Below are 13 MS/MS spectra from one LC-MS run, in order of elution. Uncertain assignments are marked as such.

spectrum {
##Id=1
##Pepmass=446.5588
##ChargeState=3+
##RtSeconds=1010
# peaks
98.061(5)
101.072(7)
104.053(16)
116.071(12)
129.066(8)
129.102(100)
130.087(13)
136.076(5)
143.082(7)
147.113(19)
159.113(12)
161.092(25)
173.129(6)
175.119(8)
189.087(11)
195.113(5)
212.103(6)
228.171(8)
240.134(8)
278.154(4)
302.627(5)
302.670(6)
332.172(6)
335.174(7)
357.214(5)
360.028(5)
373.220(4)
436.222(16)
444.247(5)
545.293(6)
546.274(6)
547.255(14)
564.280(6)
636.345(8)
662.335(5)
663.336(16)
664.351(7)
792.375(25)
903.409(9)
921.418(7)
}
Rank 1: TSVKEPMQTGMK as its M+1 isotope [firm]
Taxon: Echinococcus multilocularis | Neutral mass: 1336.655 Da (M+1 peak)
Peak labels: 101.072 is imm Q; 104.053 is imm M; 129.102 is y1-H2O; 130.087 is y1-NH3; 147.113 is y1; 161.092 is a2; 189.087 is b2; 228.171 is internal VK; 278.154 is y2; 335.174 is y3; 357.214 is internal VKE; 436.222 is y4; 444.247 is internal SVKE; 545.293 is b5; 546.274 is y5-H2O; 547.255 is y5-NH3; 564.280 is y5; 792.375 is y7; 903.409 is y8-H2O; 921.418 is y8

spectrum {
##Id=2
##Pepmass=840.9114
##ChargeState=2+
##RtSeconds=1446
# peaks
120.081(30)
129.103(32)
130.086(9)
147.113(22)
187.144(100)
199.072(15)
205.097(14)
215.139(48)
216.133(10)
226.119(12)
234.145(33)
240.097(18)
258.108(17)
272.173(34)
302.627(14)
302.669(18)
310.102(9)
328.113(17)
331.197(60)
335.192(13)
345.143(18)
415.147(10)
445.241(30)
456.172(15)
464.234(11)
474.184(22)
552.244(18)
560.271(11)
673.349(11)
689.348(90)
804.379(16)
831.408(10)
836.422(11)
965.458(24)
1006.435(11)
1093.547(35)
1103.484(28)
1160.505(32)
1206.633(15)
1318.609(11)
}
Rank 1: ESEQIKEYLDNPSK as its M+1 isotope [firm]
Taxon: Echinococcus multilocularis | Neutral mass: 1679.808 Da (M+1 peak)
Peak labels: 129.103 is y1-H2O; 130.086 is y1-NH3; 147.113 is y1; 199.072 is b2-H2O; 216.133 is y2-H2O; 234.145 is y2; 328.113 is b3-H2O; 331.197 is y3; 445.241 is y4; 456.172 is b4-H2O; 474.184 is b4; 560.271 is y5; 673.349 is y6; 831.408 is precursor-H2O++; 836.422 is y7; 965.458 is y8; 1093.547 is y9; 1206.633 is y10

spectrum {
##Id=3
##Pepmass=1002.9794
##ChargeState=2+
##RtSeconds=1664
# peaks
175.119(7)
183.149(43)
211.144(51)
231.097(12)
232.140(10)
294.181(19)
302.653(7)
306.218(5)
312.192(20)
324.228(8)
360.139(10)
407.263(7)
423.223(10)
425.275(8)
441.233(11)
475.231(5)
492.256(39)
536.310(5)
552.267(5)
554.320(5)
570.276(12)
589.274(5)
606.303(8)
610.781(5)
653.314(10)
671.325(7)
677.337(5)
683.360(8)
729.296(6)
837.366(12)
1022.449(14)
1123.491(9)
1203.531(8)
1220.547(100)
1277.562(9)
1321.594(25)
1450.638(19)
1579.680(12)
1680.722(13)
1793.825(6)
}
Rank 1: LPLTEETPTGQC[Carbamidomethyl]ANPYGR as its M+1 isotope [firm]
Taxon: Echinococcus multilocularis | Neutral mass: 2003.944 Da (M+1 peak)
Peak labels: 175.119 is y1; 183.149 is a2; 211.144 is b2; 231.097 is internal TE; 232.140 is y2; 294.181 is internal PLT-H2O; 306.218 is b3-H2O; 312.192 is internal PLT; 324.228 is b3; 360.139 is internal TEE; 407.263 is b4-H2O; 425.275 is b4; 441.233 is internal PLTE; 475.231 is y4-NH3; 492.256 is y4; 536.310 is b5-H2O; 554.320 is b5; 570.276 is internal PLTEE; 589.274 is y5-NH3; 606.303 is y5; 610.781 is y11++; 671.325 is internal PLTEET; 677.337 is y6; 683.360 is b6; 837.366 is y7; 1022.449 is y9; 1123.491 is y10; 1203.531 is y11-NH3; 1220.547 is y11; 1321.594 is y12; 1450.638 is y13; 1579.680 is y14; 1680.722 is y15; 1793.825 is y16

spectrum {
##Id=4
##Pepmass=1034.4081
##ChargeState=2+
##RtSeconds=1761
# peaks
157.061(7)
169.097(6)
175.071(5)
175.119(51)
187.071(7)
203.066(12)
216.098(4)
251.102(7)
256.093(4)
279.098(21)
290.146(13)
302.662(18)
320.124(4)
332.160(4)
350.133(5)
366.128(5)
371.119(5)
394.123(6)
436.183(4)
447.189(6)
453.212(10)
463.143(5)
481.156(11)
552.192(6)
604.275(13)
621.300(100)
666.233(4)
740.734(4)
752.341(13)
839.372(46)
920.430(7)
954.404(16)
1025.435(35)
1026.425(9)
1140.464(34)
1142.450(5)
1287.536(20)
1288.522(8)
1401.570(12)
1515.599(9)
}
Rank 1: SDYDANNFDADSMPAYDR as its M+1 isotope [firm]
Taxon: Echinococcus multilocularis | Neutral mass: 2066.802 Da (M+1 peak)
Peak labels: 169.097 is internal PA; 175.071 is a2; 175.119 is y1; 187.071 is internal DA; 203.066 is b2; 251.102 is internal DY-CO; 279.098 is internal DY; 290.146 is y2; 332.160 is internal PAY; 350.133 is internal YDA; 366.128 is b3; 394.123 is internal DYD; 436.183 is y3-NH3; 447.189 is internal PAYD; 453.212 is y3; 463.143 is b4-H2O; 481.156 is b4; 552.192 is b5; 604.275 is y5-NH3; 621.300 is y5; 666.233 is b6; 752.341 is y6; 839.372 is y7; 954.404 is y8; 1025.435 is y9; 1140.464 is y10; 1287.536 is y11; 1401.570 is y12

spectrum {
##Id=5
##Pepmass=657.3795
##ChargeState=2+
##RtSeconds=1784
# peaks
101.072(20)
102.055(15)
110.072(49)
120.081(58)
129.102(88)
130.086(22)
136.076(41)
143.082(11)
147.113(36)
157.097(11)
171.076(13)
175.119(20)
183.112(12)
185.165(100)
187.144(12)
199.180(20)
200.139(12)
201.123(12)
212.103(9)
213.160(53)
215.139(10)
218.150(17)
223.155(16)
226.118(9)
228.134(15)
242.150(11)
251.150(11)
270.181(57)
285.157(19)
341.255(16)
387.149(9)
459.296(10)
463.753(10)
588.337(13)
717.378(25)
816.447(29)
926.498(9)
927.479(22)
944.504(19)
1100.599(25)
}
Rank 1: VLGVQVEEQIAK as its M+1 isotope [firm]
Neutral mass: 1312.744 Da (M+1 peak)
Peak labels: 101.072 is imm Q; 102.055 is imm E; 129.102 is y1-H2O; 130.086 is y1-NH3; 147.113 is y1; 157.097 is internal GV; 185.165 is a2; 200.139 is y2-H2O; 201.123 is y2-NH3; 213.160 is b2; 218.150 is y2; 228.134 is internal VQ; 242.150 is internal QI; 270.181 is b3; 285.157 is internal GVQ; 387.149 is internal EEQ; 459.296 is y4; 463.753 is y8-H2O++; 588.337 is y5; 717.378 is y6; 816.447 is y7; 926.498 is y8-H2O; 927.479 is y8-NH3; 944.504 is y8; 1100.599 is y10

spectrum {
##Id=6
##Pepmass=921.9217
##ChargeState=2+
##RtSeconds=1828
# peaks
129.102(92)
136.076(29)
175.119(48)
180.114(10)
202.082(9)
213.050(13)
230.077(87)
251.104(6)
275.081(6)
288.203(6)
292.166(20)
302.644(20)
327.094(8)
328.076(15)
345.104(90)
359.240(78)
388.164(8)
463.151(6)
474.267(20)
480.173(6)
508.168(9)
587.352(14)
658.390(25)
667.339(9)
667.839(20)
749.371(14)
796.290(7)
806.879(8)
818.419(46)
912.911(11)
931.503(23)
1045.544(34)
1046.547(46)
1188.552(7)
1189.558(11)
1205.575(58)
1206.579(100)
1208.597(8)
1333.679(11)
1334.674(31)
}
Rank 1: NDDYKC[Carbamidomethyl]NLC[Carbamidomethyl]ALDAIR as its M+2 isotope [good]
Taxon: Echinococcus multilocularis | Neutral mass: 1841.829 Da (M+2 peak)
Peak labels: 136.076 is imm Y; 175.119 is y1; 202.082 is a2; 213.050 is b2-NH3; 230.077 is b2; 275.081 is internal C[Carbamidomethyl]N; 288.203 is y2; 292.166 is internal YK; 327.094 is b3-H2O; 328.076 is b3-NH3; 345.104 is b3; 359.240 is y3; 388.164 is internal C[Carbamidomethyl]NL; 474.267 is y4; 480.173 is a4; 508.168 is b4; 587.352 is y5; 658.390 is y6; 667.339 is y11++; 667.839 is y11++ iso1; 796.290 is b6; 818.419 is y7; 931.503 is y8; 1045.544 is y9; 1046.547 is y9 iso1; 1188.552 is y10-NH3; 1189.558 is y10-NH3 iso1; 1205.575 is y10; 1206.579 is y10 iso1; 1333.679 is y11; 1334.674 is y11 iso1

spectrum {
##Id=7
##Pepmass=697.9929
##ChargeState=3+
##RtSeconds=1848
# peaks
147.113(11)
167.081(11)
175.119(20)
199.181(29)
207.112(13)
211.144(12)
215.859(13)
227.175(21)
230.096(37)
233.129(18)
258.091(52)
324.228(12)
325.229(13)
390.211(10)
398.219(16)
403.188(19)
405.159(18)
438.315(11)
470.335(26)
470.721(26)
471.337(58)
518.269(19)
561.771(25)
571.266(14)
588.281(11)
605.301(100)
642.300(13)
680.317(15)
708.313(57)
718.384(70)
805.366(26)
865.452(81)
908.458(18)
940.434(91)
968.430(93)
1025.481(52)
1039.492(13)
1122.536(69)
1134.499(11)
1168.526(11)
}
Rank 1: YAMRGEPYPC[Carbamidomethyl]FLSQNTR as its M+2 isotope [firm]
Taxon: Echinococcus multilocularis | Neutral mass: 2090.957 Da (M+2 peak)
Peak labels: 175.119 is y1; 207.112 is a2; 230.096 is internal PC[Carbamidomethyl]-CO; 258.091 is internal PC[Carbamidomethyl]; 390.211 is y3; 403.188 is b7++; 405.159 is internal PC[Carbamidomethyl]F; 518.269 is y4; 561.771 is y9++; 605.301 is y5; 680.317 is a6; 708.313 is b6; 718.384 is y6; 805.366 is b7; 865.452 is y7; 940.434 is a8; 968.430 is b8; 1025.481 is y8; 1122.536 is y9

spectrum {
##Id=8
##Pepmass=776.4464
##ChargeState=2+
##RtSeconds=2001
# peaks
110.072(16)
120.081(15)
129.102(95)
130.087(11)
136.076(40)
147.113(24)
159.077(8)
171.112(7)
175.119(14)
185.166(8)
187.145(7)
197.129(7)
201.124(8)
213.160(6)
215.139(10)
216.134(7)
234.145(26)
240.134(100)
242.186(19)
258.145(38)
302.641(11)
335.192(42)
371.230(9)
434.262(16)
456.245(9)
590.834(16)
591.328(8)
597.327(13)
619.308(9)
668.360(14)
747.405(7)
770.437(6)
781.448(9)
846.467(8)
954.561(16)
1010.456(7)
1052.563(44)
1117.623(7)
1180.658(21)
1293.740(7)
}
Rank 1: GTVLKGDVLAYVTSK as its M+1 isotope [firm]
Taxon: Echinococcus multilocularis | Neutral mass: 1550.878 Da (M+1 peak)
Peak labels: 129.102 is y1-H2O; 130.087 is y1-NH3; 136.076 is imm Y; 147.113 is y1; 159.077 is b2; 185.166 is internal VL-CO; 201.124 is internal TV; 213.160 is internal VL; 216.134 is y2-H2O; 234.145 is y2; 240.134 is b3-H2O; 242.186 is internal LK; 258.145 is b3; 335.192 is y3; 371.230 is b4; 434.262 is y4; 590.834 is y11++; 597.327 is y5; 668.360 is y6; 770.437 is b8; 781.448 is y7; 954.561 is b10; 1052.563 is y10; 1117.623 is b11; 1180.658 is y11; 1293.740 is y12

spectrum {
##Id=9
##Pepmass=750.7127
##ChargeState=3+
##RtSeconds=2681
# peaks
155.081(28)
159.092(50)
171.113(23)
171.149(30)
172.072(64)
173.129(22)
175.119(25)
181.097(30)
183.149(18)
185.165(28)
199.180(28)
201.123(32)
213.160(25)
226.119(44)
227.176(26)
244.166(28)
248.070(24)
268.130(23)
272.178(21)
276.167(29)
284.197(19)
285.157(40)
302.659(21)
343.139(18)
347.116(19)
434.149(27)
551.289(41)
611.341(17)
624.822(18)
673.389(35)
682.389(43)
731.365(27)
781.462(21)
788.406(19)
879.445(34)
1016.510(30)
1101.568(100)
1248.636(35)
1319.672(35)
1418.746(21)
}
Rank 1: NGLSC[Carbamidomethyl]WIVAFPEVDRFNPK as its M+1 isotope [good]
Taxon: Echinococcus multilocularis | Neutral mass: 2249.116 Da (M+1 peak)
Peak labels: 159.092 is imm W; 172.072 is b2; 244.166 is y2; 268.130 is b3-NH3; 284.197 is internal IVA; 285.157 is b3; 434.149 is internal SC[Carbamidomethyl]W; 551.289 is y9++; 624.822 is y10++; 1101.568 is y9; 1248.636 is y10; 1319.672 is y11; 1418.746 is y12

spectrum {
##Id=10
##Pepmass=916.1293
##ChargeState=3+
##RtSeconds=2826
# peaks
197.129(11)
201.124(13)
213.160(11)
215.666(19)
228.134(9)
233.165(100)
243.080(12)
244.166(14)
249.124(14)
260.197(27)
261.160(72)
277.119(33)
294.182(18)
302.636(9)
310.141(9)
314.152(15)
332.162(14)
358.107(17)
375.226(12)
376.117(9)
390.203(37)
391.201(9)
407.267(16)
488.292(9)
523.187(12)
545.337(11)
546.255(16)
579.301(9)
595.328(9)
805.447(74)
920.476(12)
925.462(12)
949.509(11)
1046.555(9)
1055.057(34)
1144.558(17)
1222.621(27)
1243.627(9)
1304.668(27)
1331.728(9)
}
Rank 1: IFEMDPPVLGMGTLVSHDPYGIDLK as its M+2 isotope [good]
Taxon: Echinococcus multilocularis | Neutral mass: 2745.366 Da (M+2 peak)
Peak labels: 197.129 is internal PV; 213.160 is internal VL; 233.165 is a2; 249.124 is internal FE-CO; 260.197 is y2; 261.160 is b2; 277.119 is internal FE; 294.182 is internal PPV; 310.141 is internal DPP; 358.107 is internal EMD-H2O; 375.226 is y3; 376.117 is internal EMD; 390.203 is b3; 407.267 is internal PPVL; 523.187 is internal FEMD; 545.337 is y5; 546.255 is internal PYGID; 595.328 is internal PPVLGM; 805.447 is y7; 920.476 is y8; 1046.555 is y20-NH3++; 1055.057 is y20++; 1144.558 is y10; 1243.627 is y11

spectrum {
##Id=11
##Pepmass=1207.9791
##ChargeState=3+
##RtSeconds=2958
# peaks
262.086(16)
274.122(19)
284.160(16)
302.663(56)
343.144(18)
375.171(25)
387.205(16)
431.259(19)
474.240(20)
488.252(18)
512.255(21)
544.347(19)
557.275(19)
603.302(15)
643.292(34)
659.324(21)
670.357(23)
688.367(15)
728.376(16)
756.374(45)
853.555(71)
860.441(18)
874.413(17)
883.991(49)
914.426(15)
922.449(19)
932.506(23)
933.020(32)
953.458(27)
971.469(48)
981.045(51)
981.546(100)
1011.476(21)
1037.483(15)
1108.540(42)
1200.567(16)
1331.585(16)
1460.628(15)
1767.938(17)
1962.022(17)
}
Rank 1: VTC[Carbamidomethyl]LLTPPPGYMISQPPPPSTMALTDPLVLNVAK as its M+3 isotope [tentative]
Neutral mass: 3620.915 Da (M+3 peak)
Peak labels: 343.144 is b3-H2O; 375.171 is internal TC[Carbamidomethyl]L; 387.205 is internal C[Carbamidomethyl]LL; 431.259 is y4; 474.240 is b4; 488.252 is internal TC[Carbamidomethyl]LL; 512.255 is internal PPPGY; 544.347 is y5; 643.292 is internal PPPGYM; 659.324 is internal PPGYMI; 670.357 is b6-H2O; 688.367 is b6; 853.555 is y8; 883.991 is y17++; 932.506 is y18++; 981.045 is y19++; 981.546 is y19++ iso1

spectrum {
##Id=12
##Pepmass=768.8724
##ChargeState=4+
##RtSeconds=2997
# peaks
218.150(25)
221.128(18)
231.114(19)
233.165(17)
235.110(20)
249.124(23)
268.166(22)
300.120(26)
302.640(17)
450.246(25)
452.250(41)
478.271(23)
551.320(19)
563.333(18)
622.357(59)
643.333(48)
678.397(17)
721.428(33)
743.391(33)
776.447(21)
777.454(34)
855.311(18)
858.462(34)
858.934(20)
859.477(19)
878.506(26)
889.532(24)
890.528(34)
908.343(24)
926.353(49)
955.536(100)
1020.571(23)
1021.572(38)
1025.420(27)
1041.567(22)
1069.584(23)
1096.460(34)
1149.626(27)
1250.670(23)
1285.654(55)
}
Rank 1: FSDGDFEGAVALFTESISENPHVAVSFAK as its M+1 isotope [firm]
Taxon: Echinococcus multilocularis | Neutral mass: 3071.460 Da (M+1 peak)
Peak labels: 218.150 is y2; 221.128 is internal FT-CO; 231.114 is internal FT-H2O; 235.110 is b2; 249.124 is internal FT; 452.250 is y4; 478.271 is y9++; 551.320 is y5; 622.357 is y6; 643.333 is y12++; 721.428 is y7; 743.391 is y14++; 855.311 is b8; 908.343 is b9-H2O; 926.353 is b9; 955.536 is y9; 1025.420 is b10; 1069.584 is y10; 1096.460 is b11; 1285.654 is y12

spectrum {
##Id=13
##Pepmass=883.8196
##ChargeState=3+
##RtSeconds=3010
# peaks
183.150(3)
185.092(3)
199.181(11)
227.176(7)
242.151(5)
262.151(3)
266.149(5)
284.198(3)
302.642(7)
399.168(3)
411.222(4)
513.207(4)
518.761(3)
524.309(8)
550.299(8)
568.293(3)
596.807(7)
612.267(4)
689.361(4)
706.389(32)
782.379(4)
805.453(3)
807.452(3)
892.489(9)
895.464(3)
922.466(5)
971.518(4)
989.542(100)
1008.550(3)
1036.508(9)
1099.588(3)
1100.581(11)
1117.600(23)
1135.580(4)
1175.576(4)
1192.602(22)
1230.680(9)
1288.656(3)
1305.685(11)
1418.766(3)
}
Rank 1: LPLAEPWDNVGLLIQPSVPTFVSR as its M+1 isotope [firm]
Taxon: Echinococcus multilocularis | Neutral mass: 2648.437 Da (M+1 peak)
Peak labels: 183.150 is a2; 185.092 is internal PS; 199.181 is internal LL-CO; 227.176 is internal LL; 242.151 is internal IQ; 262.151 is y2; 284.198 is internal GLL; 399.168 is internal PWD; 411.222 is internal PLAE; 513.207 is internal PWDN; 524.309 is b5; 550.299 is y10-H2O++; 689.361 is y6-NH3; 706.389 is y6; 805.453 is y7; 892.489 is y8; 922.466 is b8; 989.542 is y9; 1036.508 is b9; 1099.588 is y10-H2O; 1100.581 is y10-NH3; 1117.600 is y10; 1135.580 is b10; 1175.576 is b11-NH3; 1192.602 is b11; 1230.680 is y11; 1288.656 is b12-NH3; 1305.685 is b12; 1418.766 is b13

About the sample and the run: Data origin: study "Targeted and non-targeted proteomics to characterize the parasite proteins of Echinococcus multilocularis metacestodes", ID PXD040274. Sample organism: Echinococcus multilocularis. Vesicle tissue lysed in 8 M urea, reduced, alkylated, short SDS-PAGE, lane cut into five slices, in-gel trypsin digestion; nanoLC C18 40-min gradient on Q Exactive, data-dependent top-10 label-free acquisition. Sample details: material: metacestode vesicle tissue; method: nanoLC C18, Q Exactive, data-dependent label-free. Proteolysis: trypsin. Fragmentation was carried out by HCD.